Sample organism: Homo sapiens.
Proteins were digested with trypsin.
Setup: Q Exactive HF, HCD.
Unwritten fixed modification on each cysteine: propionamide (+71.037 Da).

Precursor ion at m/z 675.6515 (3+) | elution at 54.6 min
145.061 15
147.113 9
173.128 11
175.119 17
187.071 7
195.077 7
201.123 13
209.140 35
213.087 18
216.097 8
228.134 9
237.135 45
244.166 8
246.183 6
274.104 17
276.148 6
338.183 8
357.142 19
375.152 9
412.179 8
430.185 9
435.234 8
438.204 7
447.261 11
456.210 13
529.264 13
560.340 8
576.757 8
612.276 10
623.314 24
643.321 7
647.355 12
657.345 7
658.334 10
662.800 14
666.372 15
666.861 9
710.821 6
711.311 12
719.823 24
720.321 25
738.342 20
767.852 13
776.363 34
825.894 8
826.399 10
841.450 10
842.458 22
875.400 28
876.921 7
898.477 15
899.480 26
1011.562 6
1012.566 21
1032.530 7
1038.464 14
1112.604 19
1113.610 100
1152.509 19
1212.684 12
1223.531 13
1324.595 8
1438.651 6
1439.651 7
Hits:
1) SGETVINTANYHDTSPYR [0.99]
Mods: none | Theoretical neutral mass: 2023.9235 Da | Mass error: +4.5 ppm | Cleavages seen: 15 of 17 | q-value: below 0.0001 | Taxon: Homo sapiens | Observed mass: 2023.933 Da
Ions assigned: 776.36 y_13++; 875.40 y_7; 720.32 y_12++ isotope; 623.31 y_5; 719.82 y_12++; 738.34 y_6; 1152.51 y_9; 357.14 b_4-H2O; 274.10 b_3; 175.12 y_1; 145.06 b_2; 662.80 y_11++; 1038.46 y_8; 456.21 b_5-H2O; 201.12 internal-TV; 767.85 y_13-NH3++; 711.31 y_12-NH3++; 173.13 internal-TV-CO; 826.40 y_14++ isotope; 612.28 y_10++; 228.13 internal-IN; 375.15 b_4; 1324.60 y_11; 216.10 internal-NT; 576.76 y_9++; 435.23 y_3; 338.18 y_2; 825.89 y_14++; 187.07 internal-GE; 438.20 y_7++; 710.82 y_12-H2O++